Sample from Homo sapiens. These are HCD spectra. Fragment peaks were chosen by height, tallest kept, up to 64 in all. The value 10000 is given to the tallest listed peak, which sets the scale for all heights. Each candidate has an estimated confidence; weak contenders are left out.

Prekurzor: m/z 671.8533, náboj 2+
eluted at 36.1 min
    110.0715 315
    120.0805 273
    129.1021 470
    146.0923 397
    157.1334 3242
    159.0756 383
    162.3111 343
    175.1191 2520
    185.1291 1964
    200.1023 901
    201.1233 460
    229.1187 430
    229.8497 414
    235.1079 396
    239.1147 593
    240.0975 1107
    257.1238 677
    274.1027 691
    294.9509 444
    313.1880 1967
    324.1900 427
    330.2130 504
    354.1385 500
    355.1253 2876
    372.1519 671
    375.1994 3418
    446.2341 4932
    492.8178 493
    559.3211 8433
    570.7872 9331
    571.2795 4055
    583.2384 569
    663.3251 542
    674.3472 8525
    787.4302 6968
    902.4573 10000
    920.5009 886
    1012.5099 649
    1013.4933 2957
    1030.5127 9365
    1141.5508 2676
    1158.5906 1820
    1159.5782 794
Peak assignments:
175.1191: y1
375.1994: y3
446.2341: y4
559.3211: y5
674.3472: y6
787.4302: y7
902.4573: y8
1030.5127: y9
185.1291: b2
313.1880: b3
1012.5099: y9-18
1013.4933: y9-17
1141.5508: y10-17
570.7872: y10-18^2+
571.2795: y10-17^2+
157.1334: a2
200.1023: int AQ
201.1233: int DL-28
229.1187: int DL
257.1238: int QQ
372.1519: int QQD
Hits:
- LAQQDLDLAAER: 0.99
Molecular formula: C56H95N17O21; Monoisotopic mass: 1341.6888 Da; Error: +2.4 ppm; Intensity explained: 85%; Cleavages seen: 9 of 11; Taxon: Homo sapiens; Precursor neutral mass: 1341.692 Da; Residues the ladder does not order: L1-A2, A10-E11